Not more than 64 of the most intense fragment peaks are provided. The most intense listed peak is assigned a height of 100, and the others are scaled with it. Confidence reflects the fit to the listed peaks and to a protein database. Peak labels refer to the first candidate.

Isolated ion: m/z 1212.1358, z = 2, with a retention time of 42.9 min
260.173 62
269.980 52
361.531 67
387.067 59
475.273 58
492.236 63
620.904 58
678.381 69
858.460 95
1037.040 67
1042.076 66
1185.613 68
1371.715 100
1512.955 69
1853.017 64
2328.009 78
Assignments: 492.236 y4, 678.381 b7, 858.460 y8, 1185.613 y12
Match: APAPLEVFVQWAQGAPVAVSTER
ID confidence: 60%
Close rivals: -
Precursor neutral mass: 2422.257 Da

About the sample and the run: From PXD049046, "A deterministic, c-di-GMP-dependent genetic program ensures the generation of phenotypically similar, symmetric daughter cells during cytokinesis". Sample organism: Myxococcus xanthus. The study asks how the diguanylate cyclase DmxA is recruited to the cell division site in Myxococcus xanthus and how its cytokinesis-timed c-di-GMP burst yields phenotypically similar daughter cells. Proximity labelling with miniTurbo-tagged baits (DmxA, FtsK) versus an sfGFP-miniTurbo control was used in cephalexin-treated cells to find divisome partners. Sample details: material: cells; treatment: biotin 100 µM and cephalexin 35 µg/ml; time: 4 h; medium: 1% CTT liquid medium; extract: streptavidin enrichment of biotinylated proteins, on-bead tryptic digest. The peptides come from proteins digested with trypsin. The peptide ions were fragmented by HCD; the mass spectrometer was Orbitrap Exploris 480.